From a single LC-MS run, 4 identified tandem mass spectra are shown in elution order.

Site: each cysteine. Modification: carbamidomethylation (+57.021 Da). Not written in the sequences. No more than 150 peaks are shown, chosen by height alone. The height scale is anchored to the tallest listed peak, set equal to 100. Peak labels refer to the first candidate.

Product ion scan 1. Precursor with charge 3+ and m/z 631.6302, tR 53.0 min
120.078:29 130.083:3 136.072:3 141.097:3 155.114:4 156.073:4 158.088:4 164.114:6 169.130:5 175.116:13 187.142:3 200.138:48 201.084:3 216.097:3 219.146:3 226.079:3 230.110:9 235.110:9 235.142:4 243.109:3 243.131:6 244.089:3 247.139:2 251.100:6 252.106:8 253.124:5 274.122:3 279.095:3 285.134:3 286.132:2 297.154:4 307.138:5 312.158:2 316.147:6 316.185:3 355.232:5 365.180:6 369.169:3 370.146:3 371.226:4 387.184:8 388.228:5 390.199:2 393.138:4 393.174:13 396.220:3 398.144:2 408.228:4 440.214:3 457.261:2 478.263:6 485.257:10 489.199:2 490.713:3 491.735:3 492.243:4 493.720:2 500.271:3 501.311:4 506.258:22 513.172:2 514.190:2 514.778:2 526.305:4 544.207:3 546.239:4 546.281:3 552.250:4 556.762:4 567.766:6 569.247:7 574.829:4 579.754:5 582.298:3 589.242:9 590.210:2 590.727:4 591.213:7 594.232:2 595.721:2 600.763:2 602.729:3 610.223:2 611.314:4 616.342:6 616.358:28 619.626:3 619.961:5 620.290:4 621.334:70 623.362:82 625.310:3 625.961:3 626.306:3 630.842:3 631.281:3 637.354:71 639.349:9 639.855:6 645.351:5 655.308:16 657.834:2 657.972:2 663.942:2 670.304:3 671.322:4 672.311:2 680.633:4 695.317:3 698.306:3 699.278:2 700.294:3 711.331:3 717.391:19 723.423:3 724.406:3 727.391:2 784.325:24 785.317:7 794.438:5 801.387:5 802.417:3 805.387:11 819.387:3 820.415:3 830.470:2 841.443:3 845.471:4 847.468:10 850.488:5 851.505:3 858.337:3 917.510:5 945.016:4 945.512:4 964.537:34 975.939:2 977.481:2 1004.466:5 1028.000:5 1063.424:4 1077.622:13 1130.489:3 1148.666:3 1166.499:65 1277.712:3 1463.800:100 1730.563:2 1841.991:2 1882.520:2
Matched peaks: 175.116 -> y1, 285.134 -> b2, 388.228 -> y3, 501.311 -> y4, 579.754 -> b10-H2O++, 616.342 -> y5, 625.961 -> precursor-NH3+++, 717.391 -> y6, 830.470 -> y7, 917.510 -> y8, 1063.424 -> b9
Top candidate: FHEMQDSTSITDLVNR
Confidence: 0.90
Lower-ranked matches: -
Elemental formula: C79H125N23O29S | Bond coverage: 8 of 15 | Residues the ladder does not order: F1-H2, E3-T8, V14-N15

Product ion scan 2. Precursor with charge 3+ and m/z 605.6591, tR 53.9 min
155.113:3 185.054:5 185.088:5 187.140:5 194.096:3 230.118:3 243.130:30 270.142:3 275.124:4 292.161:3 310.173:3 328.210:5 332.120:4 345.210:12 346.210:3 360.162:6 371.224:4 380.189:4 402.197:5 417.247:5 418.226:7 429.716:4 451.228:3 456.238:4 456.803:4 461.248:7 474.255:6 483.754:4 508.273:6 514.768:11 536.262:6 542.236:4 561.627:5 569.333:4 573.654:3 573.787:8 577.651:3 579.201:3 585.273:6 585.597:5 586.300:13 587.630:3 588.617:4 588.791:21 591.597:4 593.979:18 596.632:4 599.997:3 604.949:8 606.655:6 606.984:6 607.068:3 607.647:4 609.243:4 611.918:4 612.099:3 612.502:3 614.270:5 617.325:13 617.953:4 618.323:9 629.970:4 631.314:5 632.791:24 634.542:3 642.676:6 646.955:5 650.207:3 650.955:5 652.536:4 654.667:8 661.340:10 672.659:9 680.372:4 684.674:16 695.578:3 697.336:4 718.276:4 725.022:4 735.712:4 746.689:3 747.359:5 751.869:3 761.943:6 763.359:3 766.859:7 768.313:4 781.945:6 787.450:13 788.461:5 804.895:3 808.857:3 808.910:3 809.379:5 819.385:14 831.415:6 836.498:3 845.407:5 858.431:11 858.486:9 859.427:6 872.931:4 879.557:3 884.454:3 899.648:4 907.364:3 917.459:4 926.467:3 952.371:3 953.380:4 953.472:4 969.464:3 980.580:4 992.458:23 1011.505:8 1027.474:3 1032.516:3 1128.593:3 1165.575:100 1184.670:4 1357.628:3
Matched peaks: 345.210 -> y3, 346.210 -> y3 isotope, 429.716 -> b8++, 456.238 -> y4-H2O, 474.255 -> y4, 514.768 -> b10++, 542.236 -> b5-NH3, 599.997 -> precursor-NH3+++, 787.450 -> y7, 858.431 -> b8, 858.486 -> y8, 859.427 -> b8 isotope, 1011.505 -> b10-NH3
Top candidate: VKDTDLGEVAVLTEPTK
Confidence: 0.90
Lower-ranked matches: -
Elemental formula: C79H135N19O29 | Bond coverage: 5 of 16 | Protein match: Glucose 1-dehydrogenase (CSP5_0708, A0A1N5TVS6) | Organism: Cuniculiplasma divulgatum | Residues the ladder does not order: V1-E8, V11-T13, P15-K17

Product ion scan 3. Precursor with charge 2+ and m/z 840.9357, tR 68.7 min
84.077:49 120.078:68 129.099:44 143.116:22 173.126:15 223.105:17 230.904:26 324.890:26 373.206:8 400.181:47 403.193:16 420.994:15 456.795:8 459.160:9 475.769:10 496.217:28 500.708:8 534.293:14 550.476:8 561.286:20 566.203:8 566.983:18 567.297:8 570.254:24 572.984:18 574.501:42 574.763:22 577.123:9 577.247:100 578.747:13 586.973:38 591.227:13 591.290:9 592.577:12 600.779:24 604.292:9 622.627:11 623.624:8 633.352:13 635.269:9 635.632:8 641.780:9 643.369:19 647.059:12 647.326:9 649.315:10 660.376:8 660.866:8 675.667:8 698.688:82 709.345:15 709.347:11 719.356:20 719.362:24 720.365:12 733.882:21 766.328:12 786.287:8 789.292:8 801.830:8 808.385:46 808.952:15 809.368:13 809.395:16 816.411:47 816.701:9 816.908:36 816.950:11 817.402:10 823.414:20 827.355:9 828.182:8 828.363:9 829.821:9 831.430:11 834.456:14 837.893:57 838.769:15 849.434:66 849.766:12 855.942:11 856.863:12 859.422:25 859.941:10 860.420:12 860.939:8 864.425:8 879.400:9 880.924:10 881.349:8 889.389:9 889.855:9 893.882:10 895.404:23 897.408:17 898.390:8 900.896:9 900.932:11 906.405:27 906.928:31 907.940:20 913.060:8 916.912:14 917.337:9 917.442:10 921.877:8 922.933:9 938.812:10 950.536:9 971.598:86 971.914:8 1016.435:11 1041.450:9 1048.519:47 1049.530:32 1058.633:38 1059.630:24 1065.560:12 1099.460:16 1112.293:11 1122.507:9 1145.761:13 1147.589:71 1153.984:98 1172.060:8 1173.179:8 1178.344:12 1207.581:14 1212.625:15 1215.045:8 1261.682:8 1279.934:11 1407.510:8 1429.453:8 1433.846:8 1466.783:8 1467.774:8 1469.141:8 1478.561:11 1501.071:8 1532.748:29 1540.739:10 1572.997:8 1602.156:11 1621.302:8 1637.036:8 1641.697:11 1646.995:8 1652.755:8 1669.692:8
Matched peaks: 143.116 -> a2, 403.193 -> b4-H2O, 534.293 -> b5, 561.286 -> y5, 633.352 -> b6, 719.356 -> y7, 720.365 -> y7 isotope, 831.430 -> b8-H2O, 849.434 -> b8, 1048.519 -> y10, 1049.530 -> y10 isotope, 1147.589 -> y11
Top candidate: GISYIVSELSADGELK
Confidence: 0.90
Lower-ranked matches: -
Elemental formula: C74H121N17O27 | Bond coverage: 5 of 15 | Protein match: CRISPR-associated protein Csb1 (CSP5_1640, A0A1N5W358) | Organism: Cuniculiplasma divulgatum | Residues the ladder does not order: G1-I5, S7-E8, S10-A11, D12-K16

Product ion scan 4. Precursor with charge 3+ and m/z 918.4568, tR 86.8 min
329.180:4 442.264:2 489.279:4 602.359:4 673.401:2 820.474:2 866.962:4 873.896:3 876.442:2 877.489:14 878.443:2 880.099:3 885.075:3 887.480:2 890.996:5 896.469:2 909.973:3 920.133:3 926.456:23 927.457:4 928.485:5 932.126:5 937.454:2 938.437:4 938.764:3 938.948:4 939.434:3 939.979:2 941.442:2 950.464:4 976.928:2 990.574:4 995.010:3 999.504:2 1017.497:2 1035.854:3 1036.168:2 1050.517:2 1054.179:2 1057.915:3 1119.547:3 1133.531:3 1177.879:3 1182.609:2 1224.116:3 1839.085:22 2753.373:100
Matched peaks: 329.180 -> b4, 442.264 -> b5, 489.279 -> y4, 602.359 -> y5, 673.401 -> y6, 820.474 -> y7, 877.489 -> y8, 990.574 -> y9, 2753.373 -> precursor
Top candidate: GSAIIDTEGDIDEVNSFIGFALVNTR
Confidence: 0.90
Lower-ranked matches: -
Elemental formula: C120H189N31O43 | Bond coverage: 8 of 25 | Protein match: Cob(I)alamin adenosyltransferase (CPM_1878, A0A1N5WQC8) | Organism: Cuniculiplasma divulgatum | Residues the ladder does not order: G1-I4, D6-F17, V23-R26

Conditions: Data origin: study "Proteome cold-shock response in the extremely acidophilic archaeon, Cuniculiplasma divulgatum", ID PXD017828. Material from Cuniculiplasma divulgatum was analysed. Cells bead-beaten in ammonium bicarbonate with protease inhibitors; RapiGest denaturation, DTT/iodoacetamide, overnight trypsin digestion; glycophosphorylase B standard spiked; nanoACQUITY UPLC with SYNAPT G2-Si label-free quantification. Conditions of this sample: strain: S5 (JCM 30642T); material: cells; medium: modified DSMZ medium 88. The peptides come from proteins digested with trypsin.